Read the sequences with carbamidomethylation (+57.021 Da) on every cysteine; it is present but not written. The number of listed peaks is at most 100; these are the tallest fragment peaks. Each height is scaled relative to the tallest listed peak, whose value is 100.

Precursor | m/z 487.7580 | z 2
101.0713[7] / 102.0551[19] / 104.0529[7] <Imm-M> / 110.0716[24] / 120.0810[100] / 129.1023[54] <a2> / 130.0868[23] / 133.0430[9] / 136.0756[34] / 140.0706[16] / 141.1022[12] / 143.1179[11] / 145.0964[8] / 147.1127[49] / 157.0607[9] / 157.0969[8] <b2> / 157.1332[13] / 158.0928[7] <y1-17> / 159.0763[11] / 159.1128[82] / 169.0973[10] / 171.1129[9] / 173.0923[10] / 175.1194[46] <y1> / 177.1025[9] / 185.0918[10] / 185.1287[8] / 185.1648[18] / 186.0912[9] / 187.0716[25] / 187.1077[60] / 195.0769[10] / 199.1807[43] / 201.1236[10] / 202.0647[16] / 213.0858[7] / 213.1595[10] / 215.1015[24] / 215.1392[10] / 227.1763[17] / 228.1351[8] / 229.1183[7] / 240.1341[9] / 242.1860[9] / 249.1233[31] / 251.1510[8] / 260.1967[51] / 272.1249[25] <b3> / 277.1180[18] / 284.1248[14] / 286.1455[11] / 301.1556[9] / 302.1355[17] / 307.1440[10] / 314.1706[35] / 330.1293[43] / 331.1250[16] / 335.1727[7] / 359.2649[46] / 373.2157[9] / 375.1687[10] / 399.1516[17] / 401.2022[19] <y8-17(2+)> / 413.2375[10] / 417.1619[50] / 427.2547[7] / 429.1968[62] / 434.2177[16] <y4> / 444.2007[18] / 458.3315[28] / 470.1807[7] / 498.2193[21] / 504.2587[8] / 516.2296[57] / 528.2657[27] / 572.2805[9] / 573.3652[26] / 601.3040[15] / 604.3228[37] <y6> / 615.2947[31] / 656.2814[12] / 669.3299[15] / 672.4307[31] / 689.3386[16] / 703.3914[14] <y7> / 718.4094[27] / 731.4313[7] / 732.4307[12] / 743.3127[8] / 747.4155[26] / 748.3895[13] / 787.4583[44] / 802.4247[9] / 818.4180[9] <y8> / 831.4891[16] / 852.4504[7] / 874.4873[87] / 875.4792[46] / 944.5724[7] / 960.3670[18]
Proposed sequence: VGDVGLGAMR (confidence 0.75)
Measured neutral mass: 973.501 Da

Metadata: The sample was obtained from Dreissena rostriformis bugensis. Recorded for this sample: material: digestive gland. Proteins were digested with trypsin. Source instrument: Q Exactive HF-X.